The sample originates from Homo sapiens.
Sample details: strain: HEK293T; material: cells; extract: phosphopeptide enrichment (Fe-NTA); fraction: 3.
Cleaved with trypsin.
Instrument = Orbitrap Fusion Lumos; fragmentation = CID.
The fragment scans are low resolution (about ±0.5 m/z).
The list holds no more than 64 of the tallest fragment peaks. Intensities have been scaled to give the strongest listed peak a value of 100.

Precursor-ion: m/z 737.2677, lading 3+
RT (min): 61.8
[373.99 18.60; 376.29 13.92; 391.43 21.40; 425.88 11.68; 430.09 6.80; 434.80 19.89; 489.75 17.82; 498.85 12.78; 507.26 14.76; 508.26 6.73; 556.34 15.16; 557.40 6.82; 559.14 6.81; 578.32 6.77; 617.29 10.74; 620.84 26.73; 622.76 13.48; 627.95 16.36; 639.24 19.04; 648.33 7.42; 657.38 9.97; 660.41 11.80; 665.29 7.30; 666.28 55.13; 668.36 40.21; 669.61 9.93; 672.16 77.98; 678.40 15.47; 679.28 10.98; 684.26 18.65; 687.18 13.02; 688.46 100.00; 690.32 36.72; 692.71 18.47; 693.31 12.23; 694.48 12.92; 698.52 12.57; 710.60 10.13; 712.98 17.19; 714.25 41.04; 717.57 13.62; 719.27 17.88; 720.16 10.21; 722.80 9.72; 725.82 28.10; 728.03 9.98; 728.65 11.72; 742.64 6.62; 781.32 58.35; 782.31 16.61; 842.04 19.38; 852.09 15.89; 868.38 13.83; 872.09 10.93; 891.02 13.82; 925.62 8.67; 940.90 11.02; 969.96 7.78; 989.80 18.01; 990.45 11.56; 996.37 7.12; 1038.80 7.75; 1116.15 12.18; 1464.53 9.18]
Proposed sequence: [TMT6plex]-YFQISQDEDES[Phospho]ES[Phospho]ED
Est. probability: 0.90
PTMs: a TMT 6/10/11-plex tag on the N-terminus, phosphorylation on S11 and phosphorylation on S13; Molecular formula: C83[13C]4H127N18[15N]O44P2; Mass error: -2.3 ppm; Share of listed intensity explained: 31%; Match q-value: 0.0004; From protein: Ribosomal protein eL22-like (RPL22L1, Q6P5R6); Protein positions: 108-122; Stretches of unproven order: Y1-Q3, S13-E14
Annotated peaks: 430.09 -> y3+; 559.14 -> y4+; 725.82 -> y5+; 969.96 -> y7+; 668.36 -> b3+; 781.32 -> b4+; 868.38 -> b5+; 996.37 -> b6+; 556.34 -> b7++; 620.84 -> b8++; 678.40 -> b9++; 742.64 -> b10++; 891.02 -> b12++; 1038.80 -> b14++; 627.95 -> y5-H3PO4+; 872.09 -> y7-H3PO4+; 1116.15 -> y9-H3PO4+; 842.04 -> b12-H3PO4++; 925.62 -> b13-H3PO4++; 989.80 -> b14-H3PO4++; 782.31 -> b4+ isotope